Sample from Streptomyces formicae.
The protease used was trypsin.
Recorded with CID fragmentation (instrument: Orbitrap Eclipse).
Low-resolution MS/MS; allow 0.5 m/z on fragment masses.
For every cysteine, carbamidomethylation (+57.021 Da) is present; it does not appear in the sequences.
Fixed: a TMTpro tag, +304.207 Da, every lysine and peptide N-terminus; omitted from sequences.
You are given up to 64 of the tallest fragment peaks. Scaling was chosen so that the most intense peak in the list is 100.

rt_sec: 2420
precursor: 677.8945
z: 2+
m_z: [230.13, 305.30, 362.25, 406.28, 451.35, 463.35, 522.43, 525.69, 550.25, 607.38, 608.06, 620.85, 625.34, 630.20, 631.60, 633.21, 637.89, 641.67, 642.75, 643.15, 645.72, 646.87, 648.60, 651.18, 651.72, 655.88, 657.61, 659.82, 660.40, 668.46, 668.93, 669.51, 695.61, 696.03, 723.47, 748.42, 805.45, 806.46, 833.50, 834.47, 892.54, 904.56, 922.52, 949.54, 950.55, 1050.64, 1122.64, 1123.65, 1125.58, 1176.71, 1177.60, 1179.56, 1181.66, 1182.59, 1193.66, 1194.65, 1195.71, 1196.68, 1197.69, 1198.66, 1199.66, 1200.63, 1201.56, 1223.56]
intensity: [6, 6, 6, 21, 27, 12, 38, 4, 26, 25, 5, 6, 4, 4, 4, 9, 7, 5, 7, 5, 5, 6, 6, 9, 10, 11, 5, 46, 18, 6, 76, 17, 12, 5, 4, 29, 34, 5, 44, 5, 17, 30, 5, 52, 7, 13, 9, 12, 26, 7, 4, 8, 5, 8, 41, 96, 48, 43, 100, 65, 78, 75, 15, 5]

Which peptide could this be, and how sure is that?
TGSGPEAK
Estimated probability: 99%

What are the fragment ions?
451.35 y1 | 522.43 y2 | 748.42 y4 | 805.45 y5 | 892.54 y6 | 949.54 y7 | 406.28 b1 | 463.35 b2 | 550.25 b3 | 607.38 b4 | 833.50 b6 | 904.56 b7 | 668.93 p-H2O²⁺ | 806.46 y5 13C | 834.47 b6 13C | 950.55 y7 13C

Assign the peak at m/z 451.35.
m/z 451.35 = y1; the last residue (K), charge 1+.